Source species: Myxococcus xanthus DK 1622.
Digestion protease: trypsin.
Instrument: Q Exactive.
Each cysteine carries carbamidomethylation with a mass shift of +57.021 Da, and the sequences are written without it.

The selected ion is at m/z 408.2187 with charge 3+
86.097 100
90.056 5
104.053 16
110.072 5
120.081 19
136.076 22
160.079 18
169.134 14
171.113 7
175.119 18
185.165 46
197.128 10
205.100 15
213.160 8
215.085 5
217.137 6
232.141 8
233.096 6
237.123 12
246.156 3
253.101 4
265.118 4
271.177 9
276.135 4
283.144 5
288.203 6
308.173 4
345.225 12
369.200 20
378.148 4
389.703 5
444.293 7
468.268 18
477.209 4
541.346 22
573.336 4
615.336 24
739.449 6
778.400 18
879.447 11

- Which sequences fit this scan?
  VIMTYFVHGR
How sure: 99%

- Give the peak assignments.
  imm L/I 86.097; imm M 104.053; imm H 110.072; imm F 120.081; imm Y 136.076; y1 175.119; a2 185.165; MT-CO internal 205.100; b2 213.160; MT-H2O internal 215.085; y2 232.141; MT internal 233.096; TY-CO internal 237.123; TY internal 265.118; y5++ 308.173; y3 369.200; y6++ 389.703; y4 468.268; y5 615.336; y6 778.400; y7 879.447

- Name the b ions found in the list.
  b2.